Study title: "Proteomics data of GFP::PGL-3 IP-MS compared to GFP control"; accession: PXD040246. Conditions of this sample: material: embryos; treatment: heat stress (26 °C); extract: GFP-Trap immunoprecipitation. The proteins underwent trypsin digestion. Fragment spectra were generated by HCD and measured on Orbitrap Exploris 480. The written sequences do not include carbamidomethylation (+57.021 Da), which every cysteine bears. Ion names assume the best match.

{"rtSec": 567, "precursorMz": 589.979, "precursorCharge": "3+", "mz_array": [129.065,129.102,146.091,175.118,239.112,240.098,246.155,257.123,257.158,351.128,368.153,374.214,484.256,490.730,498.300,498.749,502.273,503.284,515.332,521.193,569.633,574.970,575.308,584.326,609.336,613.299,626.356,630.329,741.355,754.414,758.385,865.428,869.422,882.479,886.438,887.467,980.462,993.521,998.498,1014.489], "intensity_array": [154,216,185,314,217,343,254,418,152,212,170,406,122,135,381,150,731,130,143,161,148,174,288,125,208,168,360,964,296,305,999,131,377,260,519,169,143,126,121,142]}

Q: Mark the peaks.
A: 175.12 -> y1, 246.16 -> y2, 374.21 -> y3, 502.27 -> y4, 630.33 -> y5, 758.39 -> y6, 886.44 -> y7, 1014.49 -> y8, 257.16 -> b2, 498.30 -> b4, 626.36 -> b5, 754.41 -> b6, 882.48 -> b7, 484.26 -> y4-18, 613.30 -> y5-17, 741.36 -> y6-17, 869.42 -> y7-17, 609.34 -> b5-17, 993.52 -> b8-17, 257.12 -> int QQ

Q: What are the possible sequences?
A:
- KQQLQQQQQQQQAR: 99%